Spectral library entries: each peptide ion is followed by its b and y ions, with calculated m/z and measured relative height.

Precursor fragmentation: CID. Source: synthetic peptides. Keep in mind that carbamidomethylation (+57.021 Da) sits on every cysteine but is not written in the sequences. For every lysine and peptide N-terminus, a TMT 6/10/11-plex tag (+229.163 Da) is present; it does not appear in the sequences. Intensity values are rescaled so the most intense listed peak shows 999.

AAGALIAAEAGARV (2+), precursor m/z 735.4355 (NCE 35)
274.1874 20 y2
301.2073 430 b1
345.2245 140 y3
372.2444 270 b2
402.2459 70 y4
429.2659 290 b3
473.2831 430 y5
485.7876 50 y10(2+)
500.3030 529 b4
521.3062 599 y11(2+)
585.3355 150 y13(2+)
602.3256 160 y6
613.3871 999 b5
673.3628 210 y7
676.8960 669 b13(2+)
744.3999 200 y8
797.5082 280 b7
857.4839 709 y9
868.5453 270 b8
970.5680 460 y10
997.5880 420 b9
1041.6051 190 y11
1068.6251 90 b10
1098.6266 480 y12
1125.6465 80 b11
1169.6637 549 y13
1196.6836 70 b12

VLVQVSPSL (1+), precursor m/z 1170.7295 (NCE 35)
329.2386 20 b1
442.3227 160 b2
541.3911 260 b3
669.4497 579 b4
768.5181 689 b5
855.5501 999 b6
952.6029 10 b7
1039.6349 90 b8

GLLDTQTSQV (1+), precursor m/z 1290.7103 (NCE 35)
400.2757 70 b2
513.3598 130 b3
628.3867 999 b4
729.4344 160 b5
857.4930 500 b6
958.5406 420 b7
1045.5728 330 b8
1173.6312 969 b9

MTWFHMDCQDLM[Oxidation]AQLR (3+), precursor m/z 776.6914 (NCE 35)
288.2030 45 y2
416.2616 91 y3
462.2584 45 b2
466.7361 772 b5(2+)
487.2987 227 y4
532.2564 227 b6(2+)
589.7698 590 b7(2+)
634.3341 182 y5
648.3377 318 b3
669.7852 272 b8(2+)
698.8045 91 y11(2+)
733.8145 272 b9(2+)
747.4182 409 y6
767.3340 136 y12(2+)
791.3279 999 b10(2+)
795.4061 999 b4
847.8700 363 b11(2+)
862.4451 272 y7
921.3877 318 b12(2+)
932.4650 363 b5
933.9078 182 y14(2+)
956.9062 136 b13(2+)
990.5037 182 y8
1020.9355 227 b14(2+)
1063.5055 91 b6
1077.4775 136 b15(2+)
1150.5343 272 y9
1178.5325 91 b7
1265.5613 318 y10
1396.6018 182 y11

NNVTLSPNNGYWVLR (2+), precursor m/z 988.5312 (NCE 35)
288.2030 10 y2
344.2131 120 b1
387.2714 60 y3
458.2561 390 b2
557.3245 500 b3
573.3508 80 y4
603.3067 30 y10(2+)
658.3721 430 b4
659.8488 20 y11(2+)
736.4141 90 y5
771.4562 619 b5
793.4355 170 y6
816.9283 60 y14(2+)
858.4882 709 b6
907.4785 90 y7
955.5410 120 b7
1021.5214 20 y8
1069.5840 40 b8
1118.5741 999 y9
1183.6268 80 b9
1205.6062 949 y10
1240.6483 50 b10
1318.6902 320 y11
1403.7117 230 b11
1419.7379 609 y12
1518.8064 170 y13
1589.7910 50 b12
1632.8492 90 y14
1688.8594 60 b13
1801.9435 110 b14

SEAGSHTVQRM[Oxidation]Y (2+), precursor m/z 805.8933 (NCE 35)
317.2022 170 b1
329.1166 34 y2
399.7008 23 b6(2+)
446.2448 863 b2
450.2246 45 b7(2+)
485.2177 148 y3
499.7589 11 b8(2+)
517.2819 318 b3
519.2453 11 y8(2+)
547.7560 34 y9(2+)
563.7881 148 b9(2+)
574.3034 193 b4
583.2746 23 y10(2+)
613.2762 340 y4
641.8387 999 b10(2+)
647.7959 125 y11(2+)
661.3354 375 b5
712.3447 204 y5
715.3564 818 b11(2+)
798.3943 465 b6
813.3923 91 y6
899.4420 227 b7
950.4512 182 y7
998.5104 363 b8
1037.4833 125 y8
1094.5048 261 y9
1126.5690 227 b9
1165.5419 568 y10
1282.6702 68 b10
1294.5845 125 y11

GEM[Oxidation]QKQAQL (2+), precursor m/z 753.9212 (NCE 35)
260.1605 10 y2
287.1917 30 b1
416.2343 220 b2
459.2562 20 y4
524.7967 110 b5(2+)
563.2697 30 b3
588.8260 300 b6(2+)
610.8290 120 y8(2+)
624.3445 579 b7(2+)
688.3738 999 b8(2+)
691.3282 80 b4
816.5141 110 y5
944.5726 80 y6
1048.5862 50 b5
1091.6080 120 y7
1176.6448 20 b6
1220.6506 20 y8
1247.6819 30 b7

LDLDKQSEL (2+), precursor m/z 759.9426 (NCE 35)
343.2543 80 b1
458.2812 350 b2
522.3287 90 b5(2+)
531.3057 20 y7(2+)
571.3653 60 b3
586.3580 170 b6(2+)
588.8191 20 y8(2+)
629.8740 999 b7(2+)
686.3922 689 b4
694.3953 659 b8(2+)
833.4930 559 y5
948.5200 90 y6
1043.6501 20 b5
1061.6040 280 y7
1176.6310 140 y8